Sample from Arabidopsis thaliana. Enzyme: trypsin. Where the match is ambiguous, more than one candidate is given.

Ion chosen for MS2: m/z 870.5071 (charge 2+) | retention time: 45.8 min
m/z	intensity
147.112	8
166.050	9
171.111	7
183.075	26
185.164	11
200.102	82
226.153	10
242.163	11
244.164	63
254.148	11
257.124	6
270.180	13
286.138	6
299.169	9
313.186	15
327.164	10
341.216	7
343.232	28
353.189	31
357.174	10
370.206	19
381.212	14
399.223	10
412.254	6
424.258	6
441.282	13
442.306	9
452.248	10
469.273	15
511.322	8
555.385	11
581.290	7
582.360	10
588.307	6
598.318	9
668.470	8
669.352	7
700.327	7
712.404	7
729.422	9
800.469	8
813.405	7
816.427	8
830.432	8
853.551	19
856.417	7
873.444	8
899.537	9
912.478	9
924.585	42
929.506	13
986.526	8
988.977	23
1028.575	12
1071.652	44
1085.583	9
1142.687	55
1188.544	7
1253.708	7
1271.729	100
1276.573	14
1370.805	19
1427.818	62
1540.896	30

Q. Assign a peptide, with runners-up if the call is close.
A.
- AQLGVEAFANALLVVPK (confidence 99%)

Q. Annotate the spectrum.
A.
147.112  y1+
171.111  internal LG
183.075  b2-NH3+
200.102  b2+
226.153  y2-H2O+
244.164  y2+
257.124  internal ANA
270.180  internal LGV
286.138  internal GVE
299.169  internal QLG
313.186  b3+
343.232  y3+
357.174  internal GVEA
370.206  b4+
399.223  internal LGVE
412.254  internal NALL
441.282  a5+
442.306  y4+
452.248  b5-NH3+
469.273  b5+
555.385  y5+
581.290  b6-NH3+
598.318  b6+
668.470  y6+
669.352  b7+
816.427  b8+
853.551  y8+
924.585  y9+
1071.652  y10+
1142.687  y11+
1253.708  y12-H2O+
1271.729  y12+
1370.805  y13+
1427.818  y14+
1540.896  y15+

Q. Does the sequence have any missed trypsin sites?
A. It has none.

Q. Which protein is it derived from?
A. T-complex protein 1 subunit zeta 1 (CCT6A, Q9M888), residues 437 to 453 (not unique: other genes encoding it, 4).

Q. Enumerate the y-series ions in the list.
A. y1, y2, y3, y4, y5, y6, y8, y9, y10, y11, y12, y13, y14 and y15.